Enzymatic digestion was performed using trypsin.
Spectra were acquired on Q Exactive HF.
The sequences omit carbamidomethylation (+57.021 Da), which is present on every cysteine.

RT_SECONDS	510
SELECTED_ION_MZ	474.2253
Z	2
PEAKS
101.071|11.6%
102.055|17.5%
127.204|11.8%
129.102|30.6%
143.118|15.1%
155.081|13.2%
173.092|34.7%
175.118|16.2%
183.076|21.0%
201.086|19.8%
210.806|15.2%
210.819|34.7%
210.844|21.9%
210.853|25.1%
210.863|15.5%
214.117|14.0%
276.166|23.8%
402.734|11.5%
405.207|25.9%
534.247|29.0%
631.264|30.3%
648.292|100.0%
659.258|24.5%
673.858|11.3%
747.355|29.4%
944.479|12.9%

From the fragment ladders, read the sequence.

For precursor m/z 474.2253 and charge 2+: neutral mass 946.436 Da.

y series | from C-terminus | start H2O + H+ (19.018):
y1 175.118: +156.100 = R
y2 276.166: +101.048 = T
y3 405.207: +129.041 = E
y4 534.247: +129.040 = E
y5 648.292: +114.045 = N
y6 747.355: +99.063 = V
From: last y ion; to: whole peptide (MH+); difference: 200.09 = a gap that could be A + E

That gives {200.09}VNEETR; these steps do not settle the rest.

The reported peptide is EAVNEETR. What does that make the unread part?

The gap of 200.09 is EA, calculated 200.080.
Its calculated mass is 946.436 Da, and the precursor gives 946.436.

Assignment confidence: high
Peak assignments:
y1 175.118
y2 276.166
y3 405.207
y4 534.247
y5 648.292
y6 747.355
b2 201.086
y5-NH3 631.264
b2-H2O 183.076
a1 102.055
a2 173.092
internal-VN 214.117